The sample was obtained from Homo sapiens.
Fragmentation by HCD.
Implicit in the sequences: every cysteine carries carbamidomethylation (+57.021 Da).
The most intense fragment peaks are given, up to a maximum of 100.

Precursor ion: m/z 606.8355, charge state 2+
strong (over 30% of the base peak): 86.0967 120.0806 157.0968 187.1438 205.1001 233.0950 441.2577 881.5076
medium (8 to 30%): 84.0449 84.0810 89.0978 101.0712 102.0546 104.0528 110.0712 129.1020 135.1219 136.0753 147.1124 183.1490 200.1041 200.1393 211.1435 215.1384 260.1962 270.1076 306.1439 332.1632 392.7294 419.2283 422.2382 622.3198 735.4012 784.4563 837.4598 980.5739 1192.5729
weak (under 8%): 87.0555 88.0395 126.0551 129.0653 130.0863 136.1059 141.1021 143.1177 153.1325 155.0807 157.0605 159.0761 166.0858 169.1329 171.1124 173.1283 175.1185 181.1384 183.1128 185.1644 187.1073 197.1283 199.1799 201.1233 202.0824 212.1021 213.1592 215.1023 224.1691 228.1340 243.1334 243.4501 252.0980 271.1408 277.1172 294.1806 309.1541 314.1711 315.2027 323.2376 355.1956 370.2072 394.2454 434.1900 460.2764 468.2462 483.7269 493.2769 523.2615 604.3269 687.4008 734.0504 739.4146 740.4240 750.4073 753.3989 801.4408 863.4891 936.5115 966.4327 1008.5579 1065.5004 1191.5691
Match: TMVPPNIAELK
Confidence: 0.99
Elemental formula: C54H93N13O16S; Monoisotopic mass: 1211.6584 Da; Precursor error: -1.6 ppm; Share of listed intensity explained: 60%; Residues the ladder does not order: T1-M2, N6-I7, A8-E9
Marked peaks:
84.0449,imm. E-H2O
84.0810,imm. K-NH3
86.0967,imm. L/I
87.0555,imm. N
102.0546,imm. E
104.0528,imm. M
129.1020,y1-H2O
130.0863,y1-NH3
147.1124,y1
169.1329,internal VP-CO
197.1283,internal VP
200.1393,internal NI-CO
205.1001,a2
212.1021,internal PN
215.1384,internal EL-CO
228.1340,internal NI
233.0950,b2
243.1334,internal EL
260.1962,y2
294.1806,internal VPP
309.1541,internal PPN
314.1711,internal IAE
332.1632,b3
392.7294,y7²⁺
422.2382,internal PPNI
441.2577,y8²⁺
460.2764,y4
493.2769,internal PPNIA
622.3198,internal PPNIAE
687.4008,y6
753.3989,b7
784.4563,y7
863.4891,y8-H2O
881.5076,y8
980.5739,y9